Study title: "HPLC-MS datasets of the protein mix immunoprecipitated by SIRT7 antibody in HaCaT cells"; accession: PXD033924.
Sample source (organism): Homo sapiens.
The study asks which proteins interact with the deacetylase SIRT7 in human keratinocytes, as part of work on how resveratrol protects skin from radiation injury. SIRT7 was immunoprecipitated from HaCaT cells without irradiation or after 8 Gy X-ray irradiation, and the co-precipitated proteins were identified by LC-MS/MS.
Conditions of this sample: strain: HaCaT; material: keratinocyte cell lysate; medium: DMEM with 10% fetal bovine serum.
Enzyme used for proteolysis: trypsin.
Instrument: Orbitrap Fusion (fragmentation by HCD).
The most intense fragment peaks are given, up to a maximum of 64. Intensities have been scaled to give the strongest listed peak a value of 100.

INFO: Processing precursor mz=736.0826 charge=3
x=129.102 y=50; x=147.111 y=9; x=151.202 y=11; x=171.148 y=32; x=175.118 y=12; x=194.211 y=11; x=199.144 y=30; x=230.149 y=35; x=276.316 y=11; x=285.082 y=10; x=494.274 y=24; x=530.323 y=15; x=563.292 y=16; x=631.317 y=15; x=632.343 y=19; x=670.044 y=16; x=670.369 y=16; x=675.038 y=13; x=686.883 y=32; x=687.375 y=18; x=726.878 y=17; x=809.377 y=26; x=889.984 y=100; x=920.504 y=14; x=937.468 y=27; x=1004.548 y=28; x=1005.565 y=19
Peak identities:
- 175.118: y1 +R
- 494.274: y4 +VGY
- 809.377: y7 +AED
- 937.468: y8 +K
- 889.984: y16 2+
- 1004.548: y18 2+ +TK
- 199.144: b2 +VV
- 530.323: b10 2+
- 171.148: a2
- 230.149: int. TK
Putative peptide: VVTKPGHIINPIKAEDVGYR
Posterior probability: 0.90
Molecular formula: C100H164N28O28; Calculated mass: 2205.2270 Da; Precursor error: -0.5 ppm; Explained intensity: 53%; Backbone bonds with an ion: 7 of 19; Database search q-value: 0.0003; Protein: U3 small nucleolar RNA-associated protein 14 homolog A (UTP14A, Q9BVJ6); Organism: Homo sapiens